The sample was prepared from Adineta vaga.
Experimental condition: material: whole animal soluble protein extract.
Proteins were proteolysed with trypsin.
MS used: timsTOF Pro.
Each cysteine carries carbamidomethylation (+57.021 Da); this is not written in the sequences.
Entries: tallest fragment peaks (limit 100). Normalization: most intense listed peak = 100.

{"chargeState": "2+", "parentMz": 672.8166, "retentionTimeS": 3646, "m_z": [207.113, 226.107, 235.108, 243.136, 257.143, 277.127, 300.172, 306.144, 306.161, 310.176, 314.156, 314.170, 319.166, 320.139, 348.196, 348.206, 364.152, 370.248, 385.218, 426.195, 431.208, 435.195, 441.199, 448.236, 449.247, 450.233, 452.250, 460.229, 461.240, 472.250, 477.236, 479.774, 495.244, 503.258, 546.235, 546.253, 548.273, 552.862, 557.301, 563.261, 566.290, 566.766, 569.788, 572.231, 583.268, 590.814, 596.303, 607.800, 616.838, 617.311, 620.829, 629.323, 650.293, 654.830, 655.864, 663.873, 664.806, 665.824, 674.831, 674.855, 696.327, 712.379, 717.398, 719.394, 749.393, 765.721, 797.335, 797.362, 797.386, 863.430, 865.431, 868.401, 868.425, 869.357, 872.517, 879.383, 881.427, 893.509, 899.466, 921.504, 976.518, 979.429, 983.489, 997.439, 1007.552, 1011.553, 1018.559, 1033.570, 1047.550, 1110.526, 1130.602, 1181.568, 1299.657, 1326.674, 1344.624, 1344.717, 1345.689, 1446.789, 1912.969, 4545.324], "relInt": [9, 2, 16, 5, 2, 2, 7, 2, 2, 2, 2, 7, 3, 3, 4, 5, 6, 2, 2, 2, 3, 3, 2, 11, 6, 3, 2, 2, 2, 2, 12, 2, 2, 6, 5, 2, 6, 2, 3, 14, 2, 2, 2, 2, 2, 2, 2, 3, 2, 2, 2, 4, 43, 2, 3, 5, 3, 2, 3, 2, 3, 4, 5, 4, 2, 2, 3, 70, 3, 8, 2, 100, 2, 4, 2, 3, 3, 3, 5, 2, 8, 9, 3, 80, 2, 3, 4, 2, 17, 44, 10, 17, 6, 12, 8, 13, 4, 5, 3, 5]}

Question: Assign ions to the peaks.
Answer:
448.24 y3 +CLR
563.26 y4 +D
650.29 y5 +S
797.36 y6 +F
868.40 y7 +A
997.44 y8 +E
1110.53 y9 +L
1181.57 y10 +A
235.11 b2 +YA
348.20 b3 +L
477.24 b4 +E
548.27 b5 +A
431.21 y3-NH3
546.24 y4-NH3
426.20 y7-NH3++
979.43 y8-H2O
879.38 b8-H2O
207.11 a2
1344.62 precursor
243.14 LE internal
306.14 AFS internal
314.17 ALE internal
461.24 LEAF internal

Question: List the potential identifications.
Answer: YALEAFSDCLR (0.99)

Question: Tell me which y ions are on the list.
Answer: y3, y4, y5, y6, y7, y8, y9 and y10.

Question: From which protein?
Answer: Uncharacterized protein (EDS130_LOCUS10509, A0A813PHV7, Adineta ricciae), residues 183 to 193 (other genes whose proteins hold it: 15).